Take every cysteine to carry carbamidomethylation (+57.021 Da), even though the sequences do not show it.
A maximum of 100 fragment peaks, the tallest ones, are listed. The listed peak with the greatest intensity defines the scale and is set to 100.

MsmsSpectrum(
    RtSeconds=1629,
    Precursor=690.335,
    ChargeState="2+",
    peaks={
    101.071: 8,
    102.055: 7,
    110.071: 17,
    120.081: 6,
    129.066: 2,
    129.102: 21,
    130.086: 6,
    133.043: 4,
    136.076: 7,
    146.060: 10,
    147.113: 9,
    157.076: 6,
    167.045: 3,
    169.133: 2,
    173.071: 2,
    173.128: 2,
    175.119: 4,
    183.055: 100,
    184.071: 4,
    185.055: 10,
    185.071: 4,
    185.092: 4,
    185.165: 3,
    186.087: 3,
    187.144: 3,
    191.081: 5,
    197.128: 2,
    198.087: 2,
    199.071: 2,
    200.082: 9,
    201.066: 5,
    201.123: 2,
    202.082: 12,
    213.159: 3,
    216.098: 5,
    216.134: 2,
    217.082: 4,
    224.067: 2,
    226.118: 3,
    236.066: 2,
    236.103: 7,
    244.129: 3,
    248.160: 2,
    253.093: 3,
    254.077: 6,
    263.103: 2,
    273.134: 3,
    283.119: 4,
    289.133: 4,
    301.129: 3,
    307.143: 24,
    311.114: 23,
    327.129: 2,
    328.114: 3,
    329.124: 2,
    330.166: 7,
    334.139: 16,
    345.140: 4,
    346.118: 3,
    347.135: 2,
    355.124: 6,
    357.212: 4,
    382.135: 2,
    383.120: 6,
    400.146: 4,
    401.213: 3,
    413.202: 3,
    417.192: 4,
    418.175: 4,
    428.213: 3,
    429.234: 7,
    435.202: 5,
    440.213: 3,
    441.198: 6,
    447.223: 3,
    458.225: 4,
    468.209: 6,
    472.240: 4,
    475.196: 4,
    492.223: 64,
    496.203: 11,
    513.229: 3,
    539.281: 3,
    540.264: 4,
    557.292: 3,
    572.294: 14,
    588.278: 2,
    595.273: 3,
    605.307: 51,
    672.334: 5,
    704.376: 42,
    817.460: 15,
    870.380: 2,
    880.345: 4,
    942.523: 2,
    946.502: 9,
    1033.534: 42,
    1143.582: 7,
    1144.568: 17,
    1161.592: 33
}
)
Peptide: W[Dioxidation]QSEIVIGQCK
Confidence: fairly confident, 90%
Alternative assignments: none close
Modified residues: dioxidation on W1 | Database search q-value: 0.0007 | Source protein: Histidine-rich glycoprotein (Hrg, Q9ESB3) | Observed mass: 1378.655 Da
Peak identities:
101.071 → Q immonium
102.055 → E immonium
129.102 → y(1)-H2O
130.086 → y(1)-NH3
133.043 → C(cam) immonium
147.113 → y(1)
185.165 → internal-IV-CO
186.087 → internal-GQ
191.081 → a(1)
198.087 → internal-QS-H2O
199.071 → internal-SE-H2O
213.159 → internal-IV
216.098 → internal-QS
217.082 → internal-SE
289.133 → y(2)-H2O
307.143 → y(2)
327.129 → internal-QSE-H2O
329.124 → b(2)-H2O
330.166 → internal-SEI
345.140 → internal-QSE
346.118 → internal-GQC
347.135 → b(2)
417.192 → y(3)-H2O
418.175 → y(3)-NH3
429.234 → internal-SEIV
435.202 → y(3)
458.225 → internal-QSEI
475.196 → y(4)-NH3
492.223 → y(4)
572.294 → y(10)-H2O++
588.278 → y(5)-NH3
605.307 → y(5)
704.376 → y(6)
817.460 → y(7)
946.502 → y(8)
1033.534 → y(9)
1143.582 → y(10)-H2O
1144.568 → y(10)-NH3
1161.592 → y(10)

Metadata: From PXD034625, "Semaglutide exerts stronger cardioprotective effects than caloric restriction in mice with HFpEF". Sample from Mus musculus. The sample: material: blood plasma. Digestion: trypsin. Fragmentation was carried out by HCD.